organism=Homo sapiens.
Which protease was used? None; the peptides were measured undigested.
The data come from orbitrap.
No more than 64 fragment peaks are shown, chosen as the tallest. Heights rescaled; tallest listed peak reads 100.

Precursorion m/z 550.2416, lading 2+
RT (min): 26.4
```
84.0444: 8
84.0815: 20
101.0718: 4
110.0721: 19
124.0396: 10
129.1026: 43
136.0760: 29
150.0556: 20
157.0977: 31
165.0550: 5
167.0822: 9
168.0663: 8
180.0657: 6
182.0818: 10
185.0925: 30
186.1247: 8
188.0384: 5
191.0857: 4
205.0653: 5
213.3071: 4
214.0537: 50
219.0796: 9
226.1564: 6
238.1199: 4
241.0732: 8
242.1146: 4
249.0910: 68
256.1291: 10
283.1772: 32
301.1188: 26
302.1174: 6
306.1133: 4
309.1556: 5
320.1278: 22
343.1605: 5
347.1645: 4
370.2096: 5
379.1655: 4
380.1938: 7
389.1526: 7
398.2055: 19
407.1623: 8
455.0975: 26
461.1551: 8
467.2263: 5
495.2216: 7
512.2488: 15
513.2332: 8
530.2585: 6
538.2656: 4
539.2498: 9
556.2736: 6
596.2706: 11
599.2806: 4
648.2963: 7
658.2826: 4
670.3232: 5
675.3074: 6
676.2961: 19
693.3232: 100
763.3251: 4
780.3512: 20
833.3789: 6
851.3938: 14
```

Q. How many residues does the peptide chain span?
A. A total of 10 residues.

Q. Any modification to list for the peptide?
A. Yes, it carries oxidation on M2.

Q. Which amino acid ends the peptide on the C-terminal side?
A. Tyrosine, symbol Y.

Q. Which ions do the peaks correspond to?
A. {"y1 +Y": 182.0818, "y4 +KDN": 539.2498, "y5 +G": 596.2706, "y6 +P": 693.3232, "y6²⁺": 347.1645, "y7 +S": 780.3512, "y8 +A": 851.3938, "b2 +TM(ox)": 249.0910, "b3 +A": 320.1278, "b4 +S": 407.1623, "y6-H2O": 675.3074, "y6-NH3": 676.2961, "y7-NH3": 763.3251, "y8-H2O": 833.3789, "b2-CH4SO": 185.0925, "b3-CH4SO": 256.1291, "b3-H2O": 302.1174, "b4-CH4SO": 343.1605, "b4-H2O": 389.1526, "a4": 379.1655, "int SPG": 242.1146, "int PGK": 283.1772, "int M(ox)AS": 306.1133, "int SPGK": 370.2096, "int PGKD": 398.2055, "int PGKDN": 512.2488, "Imm-K-NH3": 84.0815, "Imm-Y": 136.0760}

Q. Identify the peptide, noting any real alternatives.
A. TM(ox)ASPGKDNY
Confidence: secure

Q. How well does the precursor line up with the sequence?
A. Error in ppm: +3.2 (calculated m/z 550.2399).